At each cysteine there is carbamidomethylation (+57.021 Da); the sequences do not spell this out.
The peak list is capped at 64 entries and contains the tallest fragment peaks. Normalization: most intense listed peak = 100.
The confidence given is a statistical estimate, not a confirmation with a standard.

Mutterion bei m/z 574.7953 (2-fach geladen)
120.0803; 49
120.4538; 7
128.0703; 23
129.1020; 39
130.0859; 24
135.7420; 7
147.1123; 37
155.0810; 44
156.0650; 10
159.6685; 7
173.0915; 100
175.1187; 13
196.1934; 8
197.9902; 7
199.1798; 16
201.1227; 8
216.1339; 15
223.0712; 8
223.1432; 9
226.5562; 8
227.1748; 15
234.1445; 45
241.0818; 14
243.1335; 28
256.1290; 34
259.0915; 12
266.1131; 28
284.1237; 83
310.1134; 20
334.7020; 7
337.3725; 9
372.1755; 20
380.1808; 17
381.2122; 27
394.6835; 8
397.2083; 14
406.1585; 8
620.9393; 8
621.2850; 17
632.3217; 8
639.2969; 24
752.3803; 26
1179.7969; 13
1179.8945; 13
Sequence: [+26.0157]-EQILEEFSK [fairly high]
Mods: an acetaldehyde adduct on the N-terminus
Explained intensity: 67%
Bonds covered: 7 of 8
Source protein: Heterogeneous nuclear ribonucleoprotein Q (SYNCRIP, O60506)
Position in protein: 257-265
Species: Homo sapiens
Neutral mass: 1147.576 Da
Peak identities: b2 at 284.1237 | immonium F at 120.0803 | y2 at 234.1445 | y1-H2O at 129.1020 | y1 at 147.1123 | a2 at 256.1290 | b2-H2O at 266.1131 | LE internal at 243.1335 | y3 at 381.2122 | y6 at 752.3803 | y1-NH3 at 130.0859 | y5 at 639.2969 | a1 at 128.0703 | LEE internal at 372.1755 | y5-H2O at 621.2850 | b3-NH3 at 380.1808 | IL-CO internal at 199.1798 | IL internal at 227.1748 | y2-H2O at 216.1339 | b3 at 397.2083 | EE-H2O internal at 241.0818 | EE internal at 259.0915 | b1 at 156.0650 | EEF internal at 406.1585

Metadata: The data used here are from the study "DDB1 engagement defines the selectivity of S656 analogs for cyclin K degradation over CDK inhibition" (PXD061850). The sample was sourced from Homo sapiens. Sample conditions: strain: OCI-AML5; material: cells. For digestion, trypsin was used. Fragment spectra were generated by HCD and measured on Q Exactive HF.